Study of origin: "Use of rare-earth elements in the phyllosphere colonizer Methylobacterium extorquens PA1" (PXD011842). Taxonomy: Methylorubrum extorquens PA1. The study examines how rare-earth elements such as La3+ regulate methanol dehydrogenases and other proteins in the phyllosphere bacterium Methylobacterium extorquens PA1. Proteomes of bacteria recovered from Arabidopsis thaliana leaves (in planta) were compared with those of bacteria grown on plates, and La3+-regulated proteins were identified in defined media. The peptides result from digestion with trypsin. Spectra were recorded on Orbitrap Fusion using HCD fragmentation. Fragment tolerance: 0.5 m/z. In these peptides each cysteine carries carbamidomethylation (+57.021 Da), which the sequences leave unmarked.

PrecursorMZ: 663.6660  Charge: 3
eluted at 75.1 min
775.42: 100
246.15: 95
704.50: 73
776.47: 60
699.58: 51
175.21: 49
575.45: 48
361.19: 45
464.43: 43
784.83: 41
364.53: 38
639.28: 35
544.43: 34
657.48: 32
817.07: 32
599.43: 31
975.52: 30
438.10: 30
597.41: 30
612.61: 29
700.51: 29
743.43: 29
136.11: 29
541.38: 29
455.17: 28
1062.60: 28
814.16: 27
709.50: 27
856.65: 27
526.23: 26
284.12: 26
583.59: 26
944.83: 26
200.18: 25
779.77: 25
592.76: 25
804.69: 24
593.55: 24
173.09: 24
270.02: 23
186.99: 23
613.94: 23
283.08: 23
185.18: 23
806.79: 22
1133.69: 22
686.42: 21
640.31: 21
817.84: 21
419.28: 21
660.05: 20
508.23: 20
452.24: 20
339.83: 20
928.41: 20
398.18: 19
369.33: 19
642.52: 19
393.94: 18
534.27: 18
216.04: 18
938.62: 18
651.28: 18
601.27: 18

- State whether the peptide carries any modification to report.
  No reportable modification.

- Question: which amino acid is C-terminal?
  Arginine (R).

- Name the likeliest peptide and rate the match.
  EASQGALAQASSLAETLDAR
Confidence in the match: 99%

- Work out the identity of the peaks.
  173.09 (a2); 175.21 (y1); 246.15 (y2); 361.19 (y3); 398.18 (b4-18); 455.17 (b5-18 or b10-18^2); 464.43 (b10^2); 508.23 (b11^2); 526.23 (b6-18); 544.43 (b6); 575.45 (y5); 657.48 (b7); 686.42 (y6-18); 704.50 (y6); 775.42 (y7); 776.47 (y7 13C); 856.65 (b9); 975.52 (y9); 1062.60 (y10); 1133.69 (y11)

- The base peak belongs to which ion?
  Assignment for m/z 775.42: y7, i.e. the last 7 residues (AETLDAR), charge 1+.

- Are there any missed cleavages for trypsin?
  No, none.

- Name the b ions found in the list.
  b6, b7, b9, b10 and b11.